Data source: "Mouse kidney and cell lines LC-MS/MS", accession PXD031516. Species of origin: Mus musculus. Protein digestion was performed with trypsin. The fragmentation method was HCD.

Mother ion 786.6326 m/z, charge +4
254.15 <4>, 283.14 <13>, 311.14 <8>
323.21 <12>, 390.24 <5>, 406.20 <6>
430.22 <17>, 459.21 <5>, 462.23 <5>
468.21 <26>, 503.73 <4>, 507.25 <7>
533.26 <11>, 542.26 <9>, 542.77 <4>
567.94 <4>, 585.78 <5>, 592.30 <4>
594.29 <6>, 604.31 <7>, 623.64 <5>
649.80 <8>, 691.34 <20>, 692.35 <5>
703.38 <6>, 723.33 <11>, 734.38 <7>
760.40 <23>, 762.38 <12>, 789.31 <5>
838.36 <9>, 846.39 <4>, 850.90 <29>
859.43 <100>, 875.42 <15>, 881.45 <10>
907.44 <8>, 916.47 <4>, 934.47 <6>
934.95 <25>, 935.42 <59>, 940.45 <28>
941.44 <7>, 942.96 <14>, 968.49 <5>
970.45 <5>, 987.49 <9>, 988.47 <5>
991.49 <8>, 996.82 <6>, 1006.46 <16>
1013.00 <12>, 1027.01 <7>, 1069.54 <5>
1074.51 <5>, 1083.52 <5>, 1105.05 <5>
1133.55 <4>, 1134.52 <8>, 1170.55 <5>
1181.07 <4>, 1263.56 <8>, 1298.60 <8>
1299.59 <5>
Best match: GVPAPGPAHSSPDVGRPTTAGDLAPDMSDKDK, 0.90
Modifications: none
Theoretical neutral mass: 3142.4989 Da
Error: +0.7 ppm
Explained intensity: 29%
Cleavages seen: 10 of 31
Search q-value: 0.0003
From protein: Protein FAM83H (Fam83h, Q148V8)
Observed mass: 3142.501 Da
Order not fixed by the main ion series: G1-P3, P5-D13, V14-D22, S28-D29, K30-K32
Marked peaks:
254.15 <4> b3, 283.14 <13> unassigned, 311.14 <8> unassigned
323.21 <12> unassigned, 390.24 <5> y3, 406.20 <6> unassigned
430.22 <17> unassigned, 459.21 <5> y8-H2O^2, 462.23 <5> unassigned
468.21 <26> y8^2, 503.73 <4> y9^2, 507.25 <7> unassigned
533.26 <11> unassigned, 542.26 <9> unassigned, 542.77 <4> unassigned
567.94 <4> unassigned, 585.78 <5> b13^2, 592.30 <4> y5
594.29 <6> unassigned, 604.31 <7> unassigned, 623.64 <5> unassigned
649.80 <8> unassigned, 691.34 <20> unassigned, 692.35 <5> unassigned
703.38 <6> unassigned, 723.33 <11> y6, 734.38 <7> unassigned
760.40 <23> unassigned, 762.38 <12> unassigned, 789.31 <5> unassigned
838.36 <9> y7, 846.39 <4> unassigned, 850.90 <29> unassigned
859.43 <100> unassigned, 875.42 <15> unassigned, 881.45 <10> unassigned
907.44 <8> unassigned, 916.47 <4> unassigned, 934.47 <6> unassigned
934.95 <25> unassigned, 935.42 <59> y8, 940.45 <28> y28^3
941.44 <7> unassigned, 942.96 <14> unassigned, 968.49 <5> unassigned
970.45 <5> unassigned, 987.49 <9> y19^2, 988.47 <5> unassigned
991.49 <8> unassigned, 996.82 <6> unassigned, 1006.46 <16> y9
1013.00 <12> b22^2, 1027.01 <7> unassigned, 1069.54 <5> b23^2
1074.51 <5> unassigned, 1083.52 <5> unassigned, 1105.05 <5> b24^2
1133.55 <4> unassigned, 1134.52 <8> unassigned, 1170.55 <5> b13
1181.07 <4> unassigned, 1263.56 <8> unassigned, 1298.60 <8> unassigned
1299.59 <5> unassigned